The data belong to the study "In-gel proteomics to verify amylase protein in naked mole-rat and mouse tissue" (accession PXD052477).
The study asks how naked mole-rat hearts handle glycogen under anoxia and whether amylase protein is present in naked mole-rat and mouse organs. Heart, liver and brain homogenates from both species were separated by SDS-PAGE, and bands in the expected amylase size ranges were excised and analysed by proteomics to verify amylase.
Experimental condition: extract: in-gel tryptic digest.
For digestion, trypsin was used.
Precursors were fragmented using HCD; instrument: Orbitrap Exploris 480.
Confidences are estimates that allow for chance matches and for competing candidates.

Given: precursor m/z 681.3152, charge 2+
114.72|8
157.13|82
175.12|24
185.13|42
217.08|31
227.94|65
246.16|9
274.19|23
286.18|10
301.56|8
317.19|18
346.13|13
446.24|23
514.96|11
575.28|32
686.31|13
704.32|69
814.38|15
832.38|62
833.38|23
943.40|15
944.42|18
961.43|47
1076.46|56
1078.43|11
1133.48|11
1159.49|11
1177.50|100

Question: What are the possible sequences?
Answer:
#1 ALTDEQEEQ(deam)AAR: 99%

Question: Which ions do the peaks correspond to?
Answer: [(157.13, "a2"), (175.12, "y1"), (185.13, "b2"), (217.08, "TD internal"), (246.16, "y2"), (286.18, "b3"), (317.19, "y3"), (346.13, "TDE internal"), (446.24, "y4"), (575.28, "y5"), (686.31, "y6-H2O"), (704.32, "y6"), (814.38, "y7-H2O"), (832.38, "y7"), (943.40, "y8-H2O"), (944.42, "y8-H2O+i"), (961.43, "y8"), (1076.46, "y9"), (1159.49, "y10-H2O"), (1177.50, "y10")]

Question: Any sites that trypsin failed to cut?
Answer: None were missed.

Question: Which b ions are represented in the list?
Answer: b2 and b3.

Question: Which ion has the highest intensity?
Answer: m/z 1177.50, ion y10, the last 10 residues (TDEQEEQAAR), charge 1+.